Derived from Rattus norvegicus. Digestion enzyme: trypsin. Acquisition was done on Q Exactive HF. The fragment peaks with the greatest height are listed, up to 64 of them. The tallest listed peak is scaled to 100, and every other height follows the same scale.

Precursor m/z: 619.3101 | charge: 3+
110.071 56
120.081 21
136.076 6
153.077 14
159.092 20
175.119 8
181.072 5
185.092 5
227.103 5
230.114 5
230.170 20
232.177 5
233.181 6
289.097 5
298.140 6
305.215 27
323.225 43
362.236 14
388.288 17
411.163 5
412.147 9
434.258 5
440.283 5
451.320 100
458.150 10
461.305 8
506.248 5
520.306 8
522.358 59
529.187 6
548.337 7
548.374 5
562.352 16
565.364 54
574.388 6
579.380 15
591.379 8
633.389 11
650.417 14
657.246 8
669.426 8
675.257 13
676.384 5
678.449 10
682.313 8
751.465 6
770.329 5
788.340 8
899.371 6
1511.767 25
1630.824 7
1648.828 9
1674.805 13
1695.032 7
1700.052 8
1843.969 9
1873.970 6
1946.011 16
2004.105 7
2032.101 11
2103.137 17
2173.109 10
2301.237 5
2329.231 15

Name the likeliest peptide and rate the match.
QC[+57.0215]WAELESTTQAK[+304.2071] - 0.99

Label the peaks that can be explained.
W immonium: 159.09
b(2): 289.10
whole tag: 305.22
y(1): 451.32
b(3)-NH3: 458.15
y(2): 522.36
b(4)-NH3: 529.19
y(3)-NH3: 633.39
y(3): 650.42
b(5)-H2O: 657.25
b(5): 675.26
y(4): 751.47
b(6)-H2O: 770.33
b(6): 788.34
b(7)-H2O: 899.37

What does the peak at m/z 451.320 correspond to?
What appears at m/z 451.320 is y(1), namely the last residue (K), charge 1+.